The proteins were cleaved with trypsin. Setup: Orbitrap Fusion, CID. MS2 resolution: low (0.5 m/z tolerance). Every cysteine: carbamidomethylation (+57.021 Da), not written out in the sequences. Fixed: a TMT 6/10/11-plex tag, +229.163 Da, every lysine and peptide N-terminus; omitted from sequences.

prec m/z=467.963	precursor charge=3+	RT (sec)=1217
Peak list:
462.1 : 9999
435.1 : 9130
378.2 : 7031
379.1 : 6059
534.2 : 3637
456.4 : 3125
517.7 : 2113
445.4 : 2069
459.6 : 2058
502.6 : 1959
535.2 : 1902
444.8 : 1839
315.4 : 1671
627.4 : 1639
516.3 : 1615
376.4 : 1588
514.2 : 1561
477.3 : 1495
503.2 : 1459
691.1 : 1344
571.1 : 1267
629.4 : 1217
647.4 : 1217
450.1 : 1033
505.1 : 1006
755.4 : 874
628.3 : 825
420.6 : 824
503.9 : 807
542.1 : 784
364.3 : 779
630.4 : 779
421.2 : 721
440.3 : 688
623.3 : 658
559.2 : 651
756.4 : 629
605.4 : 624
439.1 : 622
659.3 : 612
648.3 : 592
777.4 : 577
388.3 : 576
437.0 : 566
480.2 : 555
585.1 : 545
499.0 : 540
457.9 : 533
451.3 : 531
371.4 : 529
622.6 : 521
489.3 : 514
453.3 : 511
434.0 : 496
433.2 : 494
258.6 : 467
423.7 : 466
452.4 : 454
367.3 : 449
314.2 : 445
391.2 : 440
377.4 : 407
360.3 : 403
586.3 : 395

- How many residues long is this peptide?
  Its length is 8 residues.

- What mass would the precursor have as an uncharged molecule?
  1400.867 Da, i.e. (m/z − 1.00728) × 3.

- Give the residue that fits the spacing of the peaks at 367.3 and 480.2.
  Delta = 112.9; match: leucine or isoleucine (L/I) (residue mass 113.1).

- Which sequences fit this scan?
  HIFQLGTK, firm

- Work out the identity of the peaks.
  315.4 (y(4)-H2O++), 367.3 (b(1)), 376.4 (y(1)), 377.4 (y(1) 13C), 378.2 (b(4)++), 388.3 (y(5)++), 435.1 (b(5)++), 477.3 (y(2)), 480.2 (b(2)), 514.2 (b(7)++), 534.2 (y(3)), 627.4 (b(3)), 628.3 (b(3) 13C), 647.4 (y(4)), 648.3 (y(4) 13C), 755.4 (b(4))

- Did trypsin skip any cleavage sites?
  No, none.